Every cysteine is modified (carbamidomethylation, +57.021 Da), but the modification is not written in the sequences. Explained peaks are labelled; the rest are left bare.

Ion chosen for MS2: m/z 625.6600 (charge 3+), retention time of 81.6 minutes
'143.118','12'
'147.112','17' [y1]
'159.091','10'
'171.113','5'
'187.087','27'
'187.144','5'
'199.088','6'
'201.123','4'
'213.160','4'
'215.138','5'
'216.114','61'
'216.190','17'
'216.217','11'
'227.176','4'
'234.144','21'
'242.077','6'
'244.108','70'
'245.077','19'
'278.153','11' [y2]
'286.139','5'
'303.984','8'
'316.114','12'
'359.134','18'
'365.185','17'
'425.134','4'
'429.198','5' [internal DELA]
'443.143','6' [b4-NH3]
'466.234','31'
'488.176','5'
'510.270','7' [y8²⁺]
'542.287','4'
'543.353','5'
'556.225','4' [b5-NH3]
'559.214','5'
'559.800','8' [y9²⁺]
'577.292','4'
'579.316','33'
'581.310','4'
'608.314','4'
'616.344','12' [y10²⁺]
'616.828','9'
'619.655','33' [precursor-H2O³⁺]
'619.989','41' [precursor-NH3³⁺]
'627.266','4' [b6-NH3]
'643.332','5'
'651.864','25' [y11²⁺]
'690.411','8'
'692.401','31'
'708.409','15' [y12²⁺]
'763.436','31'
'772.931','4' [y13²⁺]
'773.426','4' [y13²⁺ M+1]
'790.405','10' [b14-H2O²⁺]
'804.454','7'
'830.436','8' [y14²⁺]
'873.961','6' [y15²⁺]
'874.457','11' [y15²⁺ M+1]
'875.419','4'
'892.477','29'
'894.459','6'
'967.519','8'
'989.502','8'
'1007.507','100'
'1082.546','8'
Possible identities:
1. QSDELALVRQQLSEMK, probability 98%
Modified residues: none; Mass error: +0.8 ppm; Share of listed intensity explained: 25%; Backbone bonds with an ion: 10 of 15; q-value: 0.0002; Protein: Ribosome binding protein 1 (RRBP1, F1MDC1); Protein positions: 1396-1411; Species: Bos taurus; Measured neutral mass: 1873.958 Da
Probable second peptide in the scan: GWDEALLTMSK, charge 2, m/z 625.81; its peaks: y2 234.144, b2 244.108, b3 359.134, y3 365.185, y4 466.234, b4 488.176, b5 559.214, y5 579.316, y6 692.401, y7 763.436, y8 892.477, y9 1007.507

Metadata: The specimen is from Bos taurus. Recorded for this sample: material: testes parenchyma. The peptides result from digestion with trypsin. These are HCD spectra acquired on Q Exactive.